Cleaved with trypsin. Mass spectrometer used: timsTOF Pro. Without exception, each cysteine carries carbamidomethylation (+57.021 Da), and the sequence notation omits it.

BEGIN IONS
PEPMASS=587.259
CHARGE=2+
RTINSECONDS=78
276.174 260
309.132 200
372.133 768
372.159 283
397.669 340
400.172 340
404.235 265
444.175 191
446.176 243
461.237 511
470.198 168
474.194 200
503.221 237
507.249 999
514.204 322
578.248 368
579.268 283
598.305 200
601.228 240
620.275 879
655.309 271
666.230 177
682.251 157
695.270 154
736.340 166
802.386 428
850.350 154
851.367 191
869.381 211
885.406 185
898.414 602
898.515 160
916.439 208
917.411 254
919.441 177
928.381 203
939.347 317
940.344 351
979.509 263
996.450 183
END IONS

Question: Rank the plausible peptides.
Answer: CPNFGHGGEAK
Assignment confidence: 99%

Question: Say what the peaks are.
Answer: 309.132 (int(GHGG)) | 372.133 (b3) | 461.237 (y5) | 507.249 (y10^2) | 514.204 (b10^2) | 578.248 (precursor-H2O^2) | 598.305 (y6) | 655.309 (y7) | 695.270 (b6-H2O) | 802.386 (y8) | 898.414 (y9-H2O) | 916.439 (y9) | 939.347 (b9-NH3) | 940.344 (b9-NH3 13C) | 996.450 (y10-NH3)